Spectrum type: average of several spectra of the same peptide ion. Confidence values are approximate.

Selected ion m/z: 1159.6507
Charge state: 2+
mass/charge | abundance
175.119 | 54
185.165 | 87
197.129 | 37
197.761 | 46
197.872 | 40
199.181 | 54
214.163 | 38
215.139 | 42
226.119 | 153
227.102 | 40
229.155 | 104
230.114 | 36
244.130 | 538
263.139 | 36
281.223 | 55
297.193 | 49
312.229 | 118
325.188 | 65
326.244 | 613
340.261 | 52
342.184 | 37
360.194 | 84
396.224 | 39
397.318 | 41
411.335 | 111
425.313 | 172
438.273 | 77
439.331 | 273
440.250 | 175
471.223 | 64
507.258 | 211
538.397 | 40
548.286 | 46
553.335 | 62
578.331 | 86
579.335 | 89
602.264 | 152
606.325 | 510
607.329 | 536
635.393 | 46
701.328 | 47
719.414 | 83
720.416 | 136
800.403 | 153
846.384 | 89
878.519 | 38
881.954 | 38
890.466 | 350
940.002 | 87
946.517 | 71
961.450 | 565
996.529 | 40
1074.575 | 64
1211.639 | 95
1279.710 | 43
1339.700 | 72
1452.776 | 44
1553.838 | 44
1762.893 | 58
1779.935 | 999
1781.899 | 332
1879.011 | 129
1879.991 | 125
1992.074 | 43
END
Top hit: VLIIVPETLQ[Deamidated]HQWLVEMLR (confidence 0.90)
Chemical formula: C108H176N26O28S
Calculated mass: 2317.2868 Da
Intensity explained: 25%
Source protein: RNA polymerase-associated protein RapA (rapA, P60240)
Location: 203-221
Order not shown by the fragments: V1-I3, P6-Q10, W13-V15, E16-L18
Ions assigned:
y1	175.12
y4	548.29
y7	946.52
y8	1074.58
y9	1211.64
y9++	606.33
y15	1879.99
b3	326.24
b4	439.33
b5	538.40
y14-H2O	1762.89
y14-H2O++	881.95
a2	185.17
a4	411.34
int(LII)	340.26

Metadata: Sample: Escherichia coli. Fragmentation = HCD.